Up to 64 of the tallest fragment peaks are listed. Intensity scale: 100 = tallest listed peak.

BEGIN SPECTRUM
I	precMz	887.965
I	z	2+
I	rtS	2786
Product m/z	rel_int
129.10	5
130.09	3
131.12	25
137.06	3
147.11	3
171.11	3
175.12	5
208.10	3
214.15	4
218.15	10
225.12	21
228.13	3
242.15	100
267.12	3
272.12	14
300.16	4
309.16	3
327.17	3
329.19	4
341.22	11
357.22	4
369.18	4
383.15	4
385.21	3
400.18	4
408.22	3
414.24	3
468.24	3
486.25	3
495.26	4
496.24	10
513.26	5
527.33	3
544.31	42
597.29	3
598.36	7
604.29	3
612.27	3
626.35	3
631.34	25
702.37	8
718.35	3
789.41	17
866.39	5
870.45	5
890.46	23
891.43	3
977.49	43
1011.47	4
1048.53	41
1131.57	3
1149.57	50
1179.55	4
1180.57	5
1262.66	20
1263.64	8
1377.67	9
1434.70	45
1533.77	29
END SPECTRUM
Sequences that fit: {"LQVGDLTASTSASPTQAK": "99%"}
Modifications: none; Calculated monoisotopic mass: 1773.9109 Da; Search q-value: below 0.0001
Peak annotations:
mz,ion
129.10,y1-H2O
130.09,y1-NH3
147.11,y1
214.15,a2
218.15,y2
225.12,b2-NH3
228.13,internal QV
242.15,b2
272.12,internal VGD
309.16,internal PTQ-H2O
327.17,internal PTQ
329.19,y3-NH3
341.22,b3
385.21,internal VGDL
400.18,internal QVGD
495.26,b5-H2O
496.24,b5-NH3
513.26,b5
544.31,y5
626.35,b6
631.34,y6
702.37,y7
789.41,y8
890.46,y9
977.49,y10
1048.53,y11
1131.57,y12-H2O
1149.57,y12
1262.66,y13
1377.67,y14
1434.70,y15
1533.77,y16

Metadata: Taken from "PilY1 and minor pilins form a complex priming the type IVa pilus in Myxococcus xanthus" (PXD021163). Sample organism: Myxococcus xanthus DK 1622. Conditions of this sample: strain: DK1622 derivative. Digestion of the proteins employed trypsin. Data were collected on Q Exactive.